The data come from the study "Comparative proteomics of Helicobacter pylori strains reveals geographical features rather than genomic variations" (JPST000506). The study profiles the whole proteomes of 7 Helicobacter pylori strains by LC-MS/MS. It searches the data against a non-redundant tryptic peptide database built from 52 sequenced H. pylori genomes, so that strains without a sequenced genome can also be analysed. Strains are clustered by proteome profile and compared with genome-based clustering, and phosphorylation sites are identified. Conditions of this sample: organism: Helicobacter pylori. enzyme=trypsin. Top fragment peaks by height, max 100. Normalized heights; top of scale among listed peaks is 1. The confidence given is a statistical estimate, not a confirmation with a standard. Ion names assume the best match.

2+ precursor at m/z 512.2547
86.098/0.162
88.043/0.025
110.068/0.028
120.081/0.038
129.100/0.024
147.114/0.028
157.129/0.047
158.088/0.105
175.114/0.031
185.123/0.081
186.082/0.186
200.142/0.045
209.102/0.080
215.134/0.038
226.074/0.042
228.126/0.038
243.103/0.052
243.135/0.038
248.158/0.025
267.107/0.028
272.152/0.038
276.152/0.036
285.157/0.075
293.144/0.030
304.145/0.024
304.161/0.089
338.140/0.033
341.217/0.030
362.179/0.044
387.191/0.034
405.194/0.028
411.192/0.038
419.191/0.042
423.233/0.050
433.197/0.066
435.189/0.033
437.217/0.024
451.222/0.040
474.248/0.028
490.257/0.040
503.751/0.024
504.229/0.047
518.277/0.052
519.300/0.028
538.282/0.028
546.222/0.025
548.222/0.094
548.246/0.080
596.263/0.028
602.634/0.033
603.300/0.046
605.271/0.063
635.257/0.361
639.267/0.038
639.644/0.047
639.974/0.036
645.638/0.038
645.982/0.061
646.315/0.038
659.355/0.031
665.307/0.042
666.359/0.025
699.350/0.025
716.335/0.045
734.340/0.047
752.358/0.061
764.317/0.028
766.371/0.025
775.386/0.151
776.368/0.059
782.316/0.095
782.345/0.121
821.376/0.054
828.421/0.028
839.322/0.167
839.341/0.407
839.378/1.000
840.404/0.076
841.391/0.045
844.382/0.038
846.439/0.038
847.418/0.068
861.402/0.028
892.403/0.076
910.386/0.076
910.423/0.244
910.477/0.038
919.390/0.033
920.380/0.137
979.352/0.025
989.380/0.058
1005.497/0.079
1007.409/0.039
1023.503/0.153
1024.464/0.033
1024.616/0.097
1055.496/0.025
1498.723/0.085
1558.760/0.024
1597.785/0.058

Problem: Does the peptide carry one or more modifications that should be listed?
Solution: Yes, this peptide has oxidation on M5.

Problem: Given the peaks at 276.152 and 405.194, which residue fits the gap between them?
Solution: The gap comes to 129.042. The residue that fits is glutamate (E), residue mass 129.043.

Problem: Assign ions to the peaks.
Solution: 147.114: y1, 276.152: y2, 405.194: y3, 518.277: y4, 665.307: y5, 752.358: y6, 839.378: y7, 910.423: y8, 129.100: y1-H2O, 387.191: y3-H2O, 734.340: y6-H2O, 821.376: y7-H2O, 411.192: y7-H2O++, 892.403: y8-H2O, 503.751: precursor-NH3++, 435.189: int(SSM(ox)L), 86.098: immonium L/I

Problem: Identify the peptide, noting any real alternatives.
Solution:
#1 IASSM(ox)LEEK [99%]

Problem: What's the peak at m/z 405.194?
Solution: The peak at m/z 405.194 comes from y3, that is, the last 3 residues (EEK), charge 1+.

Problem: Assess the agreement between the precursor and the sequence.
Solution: Using the theoretical m/z of 512.2550, one obtains an error of -0.6 ppm.

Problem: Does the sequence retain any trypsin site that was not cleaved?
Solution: No.

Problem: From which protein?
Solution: Transcription antitermination protein NusB (nusB, O24853, Helicobacter pylori), residues 28 to 36.